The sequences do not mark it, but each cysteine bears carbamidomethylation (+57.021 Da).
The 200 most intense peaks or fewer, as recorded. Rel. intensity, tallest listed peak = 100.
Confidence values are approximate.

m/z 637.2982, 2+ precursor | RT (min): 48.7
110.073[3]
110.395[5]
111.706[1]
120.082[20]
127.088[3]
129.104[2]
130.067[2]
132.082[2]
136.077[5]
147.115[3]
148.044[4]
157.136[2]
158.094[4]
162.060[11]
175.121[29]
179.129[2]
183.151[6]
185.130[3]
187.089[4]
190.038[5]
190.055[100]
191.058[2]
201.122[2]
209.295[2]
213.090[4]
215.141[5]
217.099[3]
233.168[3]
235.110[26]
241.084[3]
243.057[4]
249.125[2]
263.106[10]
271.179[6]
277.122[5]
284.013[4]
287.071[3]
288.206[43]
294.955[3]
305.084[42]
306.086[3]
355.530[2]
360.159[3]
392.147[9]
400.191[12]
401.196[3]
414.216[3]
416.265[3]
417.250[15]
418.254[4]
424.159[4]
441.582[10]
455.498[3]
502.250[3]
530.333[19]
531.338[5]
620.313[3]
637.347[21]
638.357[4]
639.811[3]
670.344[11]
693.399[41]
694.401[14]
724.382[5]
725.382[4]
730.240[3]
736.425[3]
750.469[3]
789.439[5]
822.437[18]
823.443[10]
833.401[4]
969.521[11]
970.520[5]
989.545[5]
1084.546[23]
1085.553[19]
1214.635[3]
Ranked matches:
- [+42.0106]-M[+15.9949]DFEYLEIR (prob. 99%)
Elemental formula: C57H84N12O19S
Intensity explained: 72%
Cleavages seen: 8 of 8
Fragment matches: 190.055 = b1; 288.206 = y2; 305.084 = b2; 693.399 = y5; 175.121 = y1; 235.110 = int. DF-CO; 1084.546 = y8; 120.082 = imm F; 1085.553 = y8 iso1; 530.333 = y4; 822.437 = y6; 417.250 = y3; 694.401 = y5 iso1; 969.521 = y7; 162.060 = a1; 823.443 = y6 iso1; 263.106 = int. DF; 392.147 = int. DFE; 271.179 = y2-NH3; 970.520 = y7 iso1; 136.077 = imm Y; 277.122 = int. FE; 531.338 = y4 iso1; 158.094 = y1-NH3; 418.254 = y3 iso1; 424.159 = a3; 306.086 = b2 iso1; 287.071 = b2-H2O; 241.084 = b2-CH4SO; 249.125 = int. FE-CO; 191.058 = b1 iso1

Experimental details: The sample originates from Homo sapiens. Dissociation method: HCD.